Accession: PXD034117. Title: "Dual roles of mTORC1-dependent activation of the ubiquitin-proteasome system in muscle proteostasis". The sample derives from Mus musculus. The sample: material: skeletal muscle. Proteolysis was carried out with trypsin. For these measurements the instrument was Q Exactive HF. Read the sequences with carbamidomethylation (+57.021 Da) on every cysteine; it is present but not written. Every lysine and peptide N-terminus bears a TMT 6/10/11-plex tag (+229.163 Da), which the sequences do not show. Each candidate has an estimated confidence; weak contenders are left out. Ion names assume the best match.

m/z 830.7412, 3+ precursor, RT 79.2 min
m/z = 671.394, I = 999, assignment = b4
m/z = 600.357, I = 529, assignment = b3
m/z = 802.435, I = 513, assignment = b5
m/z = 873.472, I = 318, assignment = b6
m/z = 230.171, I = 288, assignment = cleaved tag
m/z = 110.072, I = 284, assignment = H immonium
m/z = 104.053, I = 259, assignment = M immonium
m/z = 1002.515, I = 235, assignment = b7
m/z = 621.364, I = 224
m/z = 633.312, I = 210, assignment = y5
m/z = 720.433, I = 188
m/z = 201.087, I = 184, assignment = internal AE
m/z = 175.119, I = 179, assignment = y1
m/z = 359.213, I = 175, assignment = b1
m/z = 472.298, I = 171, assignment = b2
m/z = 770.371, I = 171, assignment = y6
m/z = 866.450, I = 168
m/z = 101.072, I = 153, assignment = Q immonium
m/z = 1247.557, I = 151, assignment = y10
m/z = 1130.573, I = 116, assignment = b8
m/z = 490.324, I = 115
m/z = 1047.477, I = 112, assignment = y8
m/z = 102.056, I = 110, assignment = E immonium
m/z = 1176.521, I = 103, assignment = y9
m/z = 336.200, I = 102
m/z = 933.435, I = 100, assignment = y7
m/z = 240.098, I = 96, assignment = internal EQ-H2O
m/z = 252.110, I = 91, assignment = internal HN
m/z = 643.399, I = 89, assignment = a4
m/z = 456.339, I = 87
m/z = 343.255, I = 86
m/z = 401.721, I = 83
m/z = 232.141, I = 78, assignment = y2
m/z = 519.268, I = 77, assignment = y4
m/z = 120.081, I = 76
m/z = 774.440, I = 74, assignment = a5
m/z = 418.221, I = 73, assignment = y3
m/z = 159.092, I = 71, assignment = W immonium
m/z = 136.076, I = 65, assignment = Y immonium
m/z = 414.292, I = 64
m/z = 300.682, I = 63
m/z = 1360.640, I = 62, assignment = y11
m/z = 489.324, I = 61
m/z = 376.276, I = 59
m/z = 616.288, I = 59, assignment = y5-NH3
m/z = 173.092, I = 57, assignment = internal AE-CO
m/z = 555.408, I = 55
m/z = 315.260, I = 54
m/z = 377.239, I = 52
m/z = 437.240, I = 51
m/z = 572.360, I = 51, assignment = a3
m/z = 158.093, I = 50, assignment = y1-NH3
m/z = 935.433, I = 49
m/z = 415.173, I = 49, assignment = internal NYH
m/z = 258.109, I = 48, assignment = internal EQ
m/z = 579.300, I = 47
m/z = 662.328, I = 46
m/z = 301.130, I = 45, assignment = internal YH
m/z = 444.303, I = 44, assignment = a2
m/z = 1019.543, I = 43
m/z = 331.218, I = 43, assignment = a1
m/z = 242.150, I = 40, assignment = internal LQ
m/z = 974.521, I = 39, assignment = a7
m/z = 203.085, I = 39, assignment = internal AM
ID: ELQAMAEQLAENYHNTWGR
Assignment confidence: confident, 99%
Also possible: none in contention
Modifications: only the fixed ones; Molecular formula: C105[13C]4H165N30[15N]O34S; Monoisotopic mass: 2489.1960 Da; Error: +2.3 ppm; Matched intensity: 79%; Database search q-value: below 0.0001; Protein match: Ryanodine receptor 1 (Ryr1, E9PZQ0); Protein positions: 2871-2889; Species: Mus musculus; Observed mass: 2489.202 Da; Order taken from the database: none